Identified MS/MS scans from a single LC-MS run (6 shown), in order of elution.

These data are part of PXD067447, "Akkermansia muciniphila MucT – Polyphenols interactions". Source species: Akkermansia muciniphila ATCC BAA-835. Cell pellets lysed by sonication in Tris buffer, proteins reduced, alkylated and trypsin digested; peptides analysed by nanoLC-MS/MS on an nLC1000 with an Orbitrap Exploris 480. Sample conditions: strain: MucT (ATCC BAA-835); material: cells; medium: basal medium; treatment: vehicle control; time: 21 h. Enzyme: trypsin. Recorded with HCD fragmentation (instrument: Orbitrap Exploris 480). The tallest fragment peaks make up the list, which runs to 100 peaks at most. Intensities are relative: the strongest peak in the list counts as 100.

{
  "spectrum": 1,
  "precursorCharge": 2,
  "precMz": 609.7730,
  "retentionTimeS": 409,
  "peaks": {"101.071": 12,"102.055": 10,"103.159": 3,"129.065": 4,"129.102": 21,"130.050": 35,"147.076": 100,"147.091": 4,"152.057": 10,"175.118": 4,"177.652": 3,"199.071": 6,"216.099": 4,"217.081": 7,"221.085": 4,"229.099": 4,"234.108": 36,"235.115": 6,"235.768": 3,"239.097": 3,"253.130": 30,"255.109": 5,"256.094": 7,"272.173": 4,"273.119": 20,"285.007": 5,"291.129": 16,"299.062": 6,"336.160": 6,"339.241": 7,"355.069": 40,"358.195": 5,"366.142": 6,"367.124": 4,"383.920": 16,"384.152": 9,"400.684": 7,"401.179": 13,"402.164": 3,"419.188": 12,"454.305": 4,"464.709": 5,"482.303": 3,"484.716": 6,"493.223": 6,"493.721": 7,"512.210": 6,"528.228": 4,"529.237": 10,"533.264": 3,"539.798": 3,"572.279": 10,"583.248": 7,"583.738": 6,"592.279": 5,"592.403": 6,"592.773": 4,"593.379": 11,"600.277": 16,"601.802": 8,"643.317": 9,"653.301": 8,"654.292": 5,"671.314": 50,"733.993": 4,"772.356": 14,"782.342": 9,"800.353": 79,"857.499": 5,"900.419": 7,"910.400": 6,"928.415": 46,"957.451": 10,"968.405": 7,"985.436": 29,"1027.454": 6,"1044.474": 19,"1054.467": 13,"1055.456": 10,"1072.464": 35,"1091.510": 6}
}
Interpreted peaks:
Q immonium 101.071
a1 102.055
y1-H2O 129.065
y1-NH3 130.050
y1 147.076
y2-H2O 216.099
y2-NH3 217.081
y2 234.108
y3-H2O 273.119
y3 291.129
b6²⁺ 336.160
b7²⁺ 400.684
y4-H2O 401.179
y4-NH3 402.164
y4 419.188
b8²⁺ 464.709
b9-NH3²⁺ 484.716
b9²⁺ 493.223
b9²⁺ 13C 493.721
b4-NH3 512.210
b10-NH3²⁺ 528.228
b4 529.237
a5 572.279
b5-NH3 583.248
b5 600.277
a6 643.317
b6-H2O 653.301
b6-NH3 654.292
b6 671.314
a7 772.356
b7-H2O 782.342
b7 800.353
a8 900.419
b8-H2O 910.400
b8 928.415
b9-NH3 968.405
b9 985.436
a10 1044.474
b10-H2O 1054.467
b10-NH3 1055.456
b10 1072.464
Potential peptides:
1) ERENAAEQGSQ, 98%

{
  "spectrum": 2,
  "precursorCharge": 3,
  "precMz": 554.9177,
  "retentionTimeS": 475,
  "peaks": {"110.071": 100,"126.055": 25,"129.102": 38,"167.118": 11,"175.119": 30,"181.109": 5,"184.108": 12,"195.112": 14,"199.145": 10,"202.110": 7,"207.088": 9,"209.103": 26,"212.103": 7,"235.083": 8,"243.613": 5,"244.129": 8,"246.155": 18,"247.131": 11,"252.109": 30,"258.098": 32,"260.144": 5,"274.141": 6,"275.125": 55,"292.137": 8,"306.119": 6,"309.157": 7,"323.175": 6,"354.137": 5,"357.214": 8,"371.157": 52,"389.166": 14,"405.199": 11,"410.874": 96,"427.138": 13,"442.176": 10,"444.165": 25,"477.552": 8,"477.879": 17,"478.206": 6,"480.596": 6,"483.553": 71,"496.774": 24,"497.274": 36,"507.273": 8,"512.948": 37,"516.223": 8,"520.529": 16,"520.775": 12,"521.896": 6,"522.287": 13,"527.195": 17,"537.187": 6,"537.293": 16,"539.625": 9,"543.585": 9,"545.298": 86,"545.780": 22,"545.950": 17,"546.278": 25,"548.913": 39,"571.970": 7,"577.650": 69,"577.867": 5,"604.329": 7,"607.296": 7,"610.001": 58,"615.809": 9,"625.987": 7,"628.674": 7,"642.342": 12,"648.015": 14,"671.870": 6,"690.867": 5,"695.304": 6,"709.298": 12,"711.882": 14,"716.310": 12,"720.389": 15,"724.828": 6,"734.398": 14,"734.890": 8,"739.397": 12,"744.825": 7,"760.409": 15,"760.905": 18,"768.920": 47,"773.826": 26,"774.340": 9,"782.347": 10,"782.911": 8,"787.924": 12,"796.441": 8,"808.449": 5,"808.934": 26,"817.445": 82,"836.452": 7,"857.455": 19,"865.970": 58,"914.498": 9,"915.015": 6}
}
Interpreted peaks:
H immonium 110.071
y1 175.119
y2 246.155
y5²⁺ 323.175
y11³⁺ 483.553
y12³⁺ 521.896
precursor-H2O³⁺ 548.913
y9-NH3²⁺ 607.296
y9²⁺ 615.809
b11²⁺ 709.298
y11-NH3²⁺ 716.310
y11²⁺ 724.828
b12²⁺ 744.825
y12-NH3²⁺ 773.826
y12²⁺ 782.347
Potential peptides:
1) VDCDHYRERNEAR, 90%

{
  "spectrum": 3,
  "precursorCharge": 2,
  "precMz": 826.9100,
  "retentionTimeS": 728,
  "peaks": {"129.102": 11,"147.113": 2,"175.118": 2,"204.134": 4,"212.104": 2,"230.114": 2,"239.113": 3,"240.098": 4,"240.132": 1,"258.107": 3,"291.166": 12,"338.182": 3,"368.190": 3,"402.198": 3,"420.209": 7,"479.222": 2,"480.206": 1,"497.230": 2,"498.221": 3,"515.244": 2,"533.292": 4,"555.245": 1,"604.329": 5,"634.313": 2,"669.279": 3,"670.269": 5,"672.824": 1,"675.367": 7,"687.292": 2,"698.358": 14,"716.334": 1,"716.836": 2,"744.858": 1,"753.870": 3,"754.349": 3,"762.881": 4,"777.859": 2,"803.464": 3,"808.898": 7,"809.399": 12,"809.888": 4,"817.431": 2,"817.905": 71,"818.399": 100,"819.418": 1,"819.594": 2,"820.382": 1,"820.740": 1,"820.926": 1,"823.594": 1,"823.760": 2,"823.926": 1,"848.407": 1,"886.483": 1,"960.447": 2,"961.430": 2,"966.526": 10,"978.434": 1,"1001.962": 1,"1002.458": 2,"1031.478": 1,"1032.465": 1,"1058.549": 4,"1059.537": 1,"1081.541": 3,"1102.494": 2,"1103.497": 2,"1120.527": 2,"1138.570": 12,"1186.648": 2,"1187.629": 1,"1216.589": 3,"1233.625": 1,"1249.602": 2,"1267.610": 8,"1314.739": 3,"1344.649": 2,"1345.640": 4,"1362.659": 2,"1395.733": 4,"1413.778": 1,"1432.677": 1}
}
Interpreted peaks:
y1-H2O 129.102
y1 147.113
y2 204.134
a2 230.114
b2-H2O 240.098
b2 258.107
y3 291.166
y7²⁺ 338.182
b3-H2O 368.190
y4-H2O 402.198
y4 420.209
b4-H2O 497.230
b4-NH3 498.221
b4 515.244
y5 533.292
b5-NH3 555.245
y6 604.329
y12²⁺ 634.313
b6-H2O 669.279
b6-NH3 670.269
b12-H2O²⁺ 672.824
y7 675.367
b6 687.292
y13²⁺ 698.358
b13-H2O²⁺ 716.334
b13-NH3²⁺ 716.836
b14-H2O²⁺ 744.858
y14²⁺ 762.881
y8 803.464
precursor-H2O²⁺ 817.905
precursor-NH3²⁺ 818.399
b8-H2O 960.447
b8-NH3 961.430
y9 966.526
b9-H2O 1031.478
b9-NH3 1032.465
y10 1081.541
b10-NH3 1103.497
b10 1120.527
y11 1138.570
b11-NH3 1216.589
b11 1233.625
y12-H2O 1249.602
y12 1267.610
b12-H2O 1344.649
b12-NH3 1345.640
b12 1362.659
y13 1395.733
b13-NH3 1432.677
Potential peptides:
1) QEKEGDYKAALESGK, 99%

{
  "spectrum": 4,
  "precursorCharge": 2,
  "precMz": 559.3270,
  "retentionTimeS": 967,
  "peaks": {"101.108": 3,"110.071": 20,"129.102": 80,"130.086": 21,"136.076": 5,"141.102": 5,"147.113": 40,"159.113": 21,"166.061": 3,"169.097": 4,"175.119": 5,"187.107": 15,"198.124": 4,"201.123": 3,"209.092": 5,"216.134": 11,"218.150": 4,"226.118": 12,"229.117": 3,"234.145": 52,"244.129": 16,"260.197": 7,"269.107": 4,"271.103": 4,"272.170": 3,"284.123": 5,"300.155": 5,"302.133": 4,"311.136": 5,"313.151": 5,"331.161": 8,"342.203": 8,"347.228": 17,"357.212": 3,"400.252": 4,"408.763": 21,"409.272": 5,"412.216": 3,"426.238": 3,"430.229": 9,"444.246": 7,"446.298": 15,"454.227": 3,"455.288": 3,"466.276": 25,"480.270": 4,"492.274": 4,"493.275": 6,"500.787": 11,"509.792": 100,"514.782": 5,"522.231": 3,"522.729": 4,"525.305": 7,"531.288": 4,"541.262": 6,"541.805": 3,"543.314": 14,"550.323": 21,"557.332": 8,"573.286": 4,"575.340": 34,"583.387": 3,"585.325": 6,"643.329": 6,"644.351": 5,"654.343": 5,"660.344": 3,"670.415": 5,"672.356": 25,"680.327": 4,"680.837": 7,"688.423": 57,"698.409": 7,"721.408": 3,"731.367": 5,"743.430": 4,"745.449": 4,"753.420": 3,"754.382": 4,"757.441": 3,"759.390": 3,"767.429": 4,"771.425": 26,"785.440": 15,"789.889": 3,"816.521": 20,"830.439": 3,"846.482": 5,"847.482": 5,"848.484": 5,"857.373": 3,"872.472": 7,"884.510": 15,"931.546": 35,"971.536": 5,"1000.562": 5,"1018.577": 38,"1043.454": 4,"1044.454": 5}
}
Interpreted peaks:
K immonium 101.108
y1-H2O 129.102
y1-NH3 130.086
y1 147.113
a2 159.113
b2-H2O 169.097
b2 187.107
internal-LS 201.123
y2-H2O 216.134
internal-EV 229.117
y2 234.145
internal-DK 244.129
b3-H2O 284.123
b3 302.133
internal-SDK-H2O 313.151
internal-SDK 331.161
internal-IEV 342.203
y3 347.228
internal-DKI 357.212
y7-NH3²⁺ 400.252
y7²⁺ 408.763
b4-H2O 412.216
b4 430.229
internal-SDKI 444.246
y4 446.298
internal-IEVL 455.288
y8²⁺ 466.276
y9-H2O²⁺ 500.787
y9²⁺ 509.792
b5-H2O 525.305
b5 543.314
precursor-H2O²⁺ 550.323
y5-H2O 557.332
y5 575.340
b6-H2O 654.343
y6-H2O 670.415
b6 672.356
y6 688.423
a7 743.430
b7-H2O 753.420
b7 771.425
y7 816.521
b8 884.510
y8 931.546
b9 971.536
y9-H2O 1000.562
y9 1018.577
Potential peptides:
1) VSDKIEVLSK, 99%

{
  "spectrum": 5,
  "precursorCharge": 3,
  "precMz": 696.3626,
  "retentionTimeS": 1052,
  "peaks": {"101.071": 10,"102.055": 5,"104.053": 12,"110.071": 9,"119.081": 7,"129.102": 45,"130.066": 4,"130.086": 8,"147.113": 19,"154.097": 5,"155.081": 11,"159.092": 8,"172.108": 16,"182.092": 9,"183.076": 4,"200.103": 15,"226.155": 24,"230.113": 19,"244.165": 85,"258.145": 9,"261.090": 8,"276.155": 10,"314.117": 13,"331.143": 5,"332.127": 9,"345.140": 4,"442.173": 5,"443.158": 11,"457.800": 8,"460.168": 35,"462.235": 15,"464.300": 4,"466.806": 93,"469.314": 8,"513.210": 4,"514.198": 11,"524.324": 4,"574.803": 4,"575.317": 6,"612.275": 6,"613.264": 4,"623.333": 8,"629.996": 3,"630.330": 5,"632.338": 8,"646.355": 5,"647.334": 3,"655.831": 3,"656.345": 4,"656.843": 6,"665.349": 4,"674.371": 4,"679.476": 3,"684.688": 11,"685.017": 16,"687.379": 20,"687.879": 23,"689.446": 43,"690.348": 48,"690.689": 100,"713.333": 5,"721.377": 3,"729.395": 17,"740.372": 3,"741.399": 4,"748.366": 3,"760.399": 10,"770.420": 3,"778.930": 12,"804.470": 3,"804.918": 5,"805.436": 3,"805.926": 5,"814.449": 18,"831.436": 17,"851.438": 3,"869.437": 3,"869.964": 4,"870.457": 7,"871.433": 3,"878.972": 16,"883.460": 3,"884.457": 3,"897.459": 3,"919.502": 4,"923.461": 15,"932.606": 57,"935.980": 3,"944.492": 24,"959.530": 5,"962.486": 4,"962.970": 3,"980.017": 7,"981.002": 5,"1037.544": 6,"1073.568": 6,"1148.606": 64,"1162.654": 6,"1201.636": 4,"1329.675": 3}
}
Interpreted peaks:
a1 101.071
E immonium 102.055
M immonium 104.053
y1-H2O 129.102
y1-NH3 130.086
y1 147.113
W immonium 159.092
a2 172.108
b2-H2O 182.092
b2-NH3 183.076
b2 200.103
y2-H2O 258.145
internal-ME 261.090
y2 276.155
b3-NH3 314.117
b3 331.143
internal-AME 332.127
b4-H2O 442.173
b4-NH3 443.158
y3 462.235
b5-H2O 513.210
b5-NH3 514.198
y4 575.317
b6-H2O 612.275
b6-NH3 613.264
y16³⁺ 629.996
y16³⁺ 13C 630.330
y5 646.355
b12-NH3²⁺ 655.831
y11-H2O²⁺ 656.345
y11-H2O²⁺ 13C 656.843
y11²⁺ 665.349
precursor-NH3³⁺ 690.689
y12²⁺ 729.395
b7-H2O 740.372
b14-NH3²⁺ 748.366
y6 760.399
y13-NH3²⁺ 770.420
y13²⁺ 778.930
b15-NH3²⁺ 804.918
y14²⁺ 814.449
y7 831.436
y15-H2O²⁺ 869.964
y15-NH3²⁺ 870.457
y15²⁺ 878.972
b16-H2O²⁺ 897.459
y16-NH3²⁺ 935.980
y16²⁺ 944.492
y8 959.530
y17²⁺ 980.017
y9 1073.568
y10 1201.636
Potential peptides:
1) QAMEAVKQQNKANALWEK, 99%

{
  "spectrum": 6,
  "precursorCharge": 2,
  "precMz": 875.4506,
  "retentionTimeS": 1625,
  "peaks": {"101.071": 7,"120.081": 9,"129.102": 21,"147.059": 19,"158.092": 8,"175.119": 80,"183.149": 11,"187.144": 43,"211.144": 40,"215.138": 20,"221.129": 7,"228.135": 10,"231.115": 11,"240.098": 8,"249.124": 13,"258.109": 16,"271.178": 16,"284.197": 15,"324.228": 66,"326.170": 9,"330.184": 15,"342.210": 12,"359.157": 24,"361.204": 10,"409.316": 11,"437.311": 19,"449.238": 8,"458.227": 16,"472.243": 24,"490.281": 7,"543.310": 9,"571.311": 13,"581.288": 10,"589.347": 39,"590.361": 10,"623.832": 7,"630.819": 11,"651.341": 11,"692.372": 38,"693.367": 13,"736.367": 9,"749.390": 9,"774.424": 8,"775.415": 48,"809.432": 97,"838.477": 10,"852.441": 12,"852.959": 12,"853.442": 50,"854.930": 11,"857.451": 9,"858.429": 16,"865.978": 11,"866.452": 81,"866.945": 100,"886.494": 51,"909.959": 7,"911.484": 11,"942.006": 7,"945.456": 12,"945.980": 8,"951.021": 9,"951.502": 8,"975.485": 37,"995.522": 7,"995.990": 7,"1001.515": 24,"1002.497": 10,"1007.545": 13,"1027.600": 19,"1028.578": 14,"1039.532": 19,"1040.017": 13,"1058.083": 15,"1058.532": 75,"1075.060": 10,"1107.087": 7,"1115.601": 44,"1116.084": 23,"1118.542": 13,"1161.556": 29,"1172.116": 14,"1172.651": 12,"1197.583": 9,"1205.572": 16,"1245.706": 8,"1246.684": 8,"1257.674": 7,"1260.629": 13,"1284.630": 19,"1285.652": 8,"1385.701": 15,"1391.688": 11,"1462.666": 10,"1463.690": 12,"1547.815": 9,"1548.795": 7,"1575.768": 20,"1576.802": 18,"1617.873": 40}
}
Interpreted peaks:
F immonium 120.081
y1-NH3 158.092
y1 175.119
a2 221.129
b2-H2O 231.115
b2 249.124
y2-NH3 271.178
b3-H2O 330.184
y3-NH3 342.210
b4 449.238
y4 490.281
b11²⁺ 581.288
y5 589.347
b12²⁺ 630.819
y12²⁺ 651.341
b6 692.372
b7 749.390
y7 775.415
precursor-H2O²⁺ 866.452
precursor-NH3²⁺ 866.945
b9 975.485
y9 1001.515
y10 1058.532
b11 1161.556
y11-NH3 1197.583
b12 1260.629
y12-NH3 1284.630
y13-NH3 1385.701
b13 1391.688
b15 1575.768
Potential peptides:
1) FTVTSRGPEGEVMALR, 99%